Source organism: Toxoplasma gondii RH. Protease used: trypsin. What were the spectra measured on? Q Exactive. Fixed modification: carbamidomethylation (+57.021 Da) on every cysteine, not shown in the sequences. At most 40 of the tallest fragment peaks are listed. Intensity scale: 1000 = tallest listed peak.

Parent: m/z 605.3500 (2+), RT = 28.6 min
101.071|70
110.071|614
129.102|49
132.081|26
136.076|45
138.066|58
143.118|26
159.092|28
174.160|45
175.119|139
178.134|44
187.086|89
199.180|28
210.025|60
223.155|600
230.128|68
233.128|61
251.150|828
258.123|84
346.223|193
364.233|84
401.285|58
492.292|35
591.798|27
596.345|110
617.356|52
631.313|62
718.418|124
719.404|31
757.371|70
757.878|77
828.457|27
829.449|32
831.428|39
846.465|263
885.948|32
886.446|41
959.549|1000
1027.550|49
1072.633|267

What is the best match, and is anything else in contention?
{"HLLQTSELLR": 0.99}

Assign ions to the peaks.
175.119,y1 +R
401.285,y3 +LL
617.356,y5 +SE
846.465,y7 +QT
959.549,y8 +L
1072.633,y9 +L
251.150,b2 +HL
364.233,b3 +L
492.292,b4 +Q
828.457,y7-H2O
346.223,b3-H2O
223.155,a2
596.345,precursor-H2O(2+)
101.071,immonium Q
110.071,immonium H

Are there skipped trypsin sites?
No missed sites.

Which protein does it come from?
CorA family Mg2+ transporter protein (BN1205_106610, V4Z508), residues 321 to 330.

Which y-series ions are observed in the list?
y1, y3, y5, y7, y8 and y9.